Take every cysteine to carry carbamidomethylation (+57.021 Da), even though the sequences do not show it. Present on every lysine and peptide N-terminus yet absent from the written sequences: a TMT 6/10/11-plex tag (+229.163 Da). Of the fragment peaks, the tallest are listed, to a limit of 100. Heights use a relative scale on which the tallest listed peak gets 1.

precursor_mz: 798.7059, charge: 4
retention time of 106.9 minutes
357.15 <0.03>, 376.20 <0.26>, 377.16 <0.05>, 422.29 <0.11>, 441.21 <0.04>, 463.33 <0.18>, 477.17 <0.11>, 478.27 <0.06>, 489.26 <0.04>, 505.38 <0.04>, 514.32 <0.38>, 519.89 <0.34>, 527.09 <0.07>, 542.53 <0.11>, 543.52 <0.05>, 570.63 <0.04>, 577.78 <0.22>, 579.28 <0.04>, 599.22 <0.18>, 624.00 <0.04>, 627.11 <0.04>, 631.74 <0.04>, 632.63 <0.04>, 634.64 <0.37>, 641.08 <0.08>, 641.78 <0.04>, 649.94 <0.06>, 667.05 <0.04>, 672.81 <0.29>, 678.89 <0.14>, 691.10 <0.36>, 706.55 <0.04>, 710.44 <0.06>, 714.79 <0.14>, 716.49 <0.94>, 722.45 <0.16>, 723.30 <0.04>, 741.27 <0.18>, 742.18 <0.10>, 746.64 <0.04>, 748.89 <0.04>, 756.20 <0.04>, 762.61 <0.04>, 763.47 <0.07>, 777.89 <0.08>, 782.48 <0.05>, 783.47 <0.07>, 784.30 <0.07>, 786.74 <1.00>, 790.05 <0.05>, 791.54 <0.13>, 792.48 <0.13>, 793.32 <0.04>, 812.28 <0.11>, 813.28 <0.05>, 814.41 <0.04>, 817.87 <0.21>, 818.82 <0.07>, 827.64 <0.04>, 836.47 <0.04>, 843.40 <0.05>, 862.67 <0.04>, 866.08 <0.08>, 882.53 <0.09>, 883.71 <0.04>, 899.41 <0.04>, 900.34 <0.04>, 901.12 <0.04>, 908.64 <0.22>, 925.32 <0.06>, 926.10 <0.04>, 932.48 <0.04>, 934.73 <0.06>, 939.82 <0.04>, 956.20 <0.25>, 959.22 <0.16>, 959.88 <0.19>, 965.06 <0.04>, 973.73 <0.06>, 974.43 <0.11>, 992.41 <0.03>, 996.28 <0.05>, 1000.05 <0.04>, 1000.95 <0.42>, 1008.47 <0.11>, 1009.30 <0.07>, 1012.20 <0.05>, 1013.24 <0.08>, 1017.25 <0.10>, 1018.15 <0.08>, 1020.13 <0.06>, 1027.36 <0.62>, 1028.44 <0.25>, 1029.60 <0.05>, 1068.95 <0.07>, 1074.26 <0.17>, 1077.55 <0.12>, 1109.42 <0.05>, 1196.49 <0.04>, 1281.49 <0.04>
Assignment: AILGPMLLDQPLDGVTTSLPSPEQLK (prob. 99%)
PTMs: only the fixed ones; Calculated monoisotopic mass: 3190.7929 Da; Error: +0.5 ppm; Explained intensity: 15%; Bond coverage: 7 of 25; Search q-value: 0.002; Protein match: 1-phosphatidylinositol 4,5-bisphosphate phosphodiesterase delta-1 (Plcd1, Q8R3B1)
Peak identities:
mz,ion
376.20,y1
377.16,y1 M+1
422.29,y5++
489.26,y2
514.32,y7++
519.89,b8++
843.40,y5
956.20,y16++
1020.13,y17++
1074.26,b19-H2O++
1077.55,y18++

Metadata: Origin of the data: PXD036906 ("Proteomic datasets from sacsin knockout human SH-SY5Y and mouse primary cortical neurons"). Source organism: Mus musculus. Proteolysis: trypsin. Dissociation method: CID. Low-resolution MS/MS; allow 0.5 m/z on fragment masses.